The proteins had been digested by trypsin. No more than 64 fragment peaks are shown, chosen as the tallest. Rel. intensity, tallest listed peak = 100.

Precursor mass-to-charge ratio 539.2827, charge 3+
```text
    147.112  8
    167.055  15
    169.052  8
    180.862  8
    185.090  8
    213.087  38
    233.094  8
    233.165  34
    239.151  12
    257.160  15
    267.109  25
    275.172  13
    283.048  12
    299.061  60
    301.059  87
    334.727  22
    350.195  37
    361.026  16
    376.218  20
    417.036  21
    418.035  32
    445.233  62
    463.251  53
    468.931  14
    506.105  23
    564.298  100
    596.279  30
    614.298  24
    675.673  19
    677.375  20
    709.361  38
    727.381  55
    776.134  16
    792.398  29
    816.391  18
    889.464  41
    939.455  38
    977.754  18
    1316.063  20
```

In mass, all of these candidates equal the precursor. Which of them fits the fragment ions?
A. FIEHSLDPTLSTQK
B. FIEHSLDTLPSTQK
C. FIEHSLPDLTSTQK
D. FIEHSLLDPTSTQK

FIEHSLPDLTSTQK, choice C. How many b and y ions does each candidate match? 10 for A, 8 for B, 12 for C and 9 for D.

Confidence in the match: firm, 99%
Peak annotations: 147.112 -> y1 +K, 275.172 -> y2 +Q, 376.218 -> y3 +T, 463.251 -> y4 +S, 564.298 -> y5 +T, 677.375 -> y6 +L, 792.398 -> y7 +D, 889.464 -> y8 +P, 445.233 -> y8²⁺, 614.298 -> b5, 727.381 -> b6 +L, 939.455 -> b8 +PD, 257.160 -> y2-H2O, 596.279 -> b5-H2O, 709.361 -> b6-H2O, 233.165 -> a2, 185.090 -> int PD-CO, 213.087 -> int PD, 267.109 -> int EH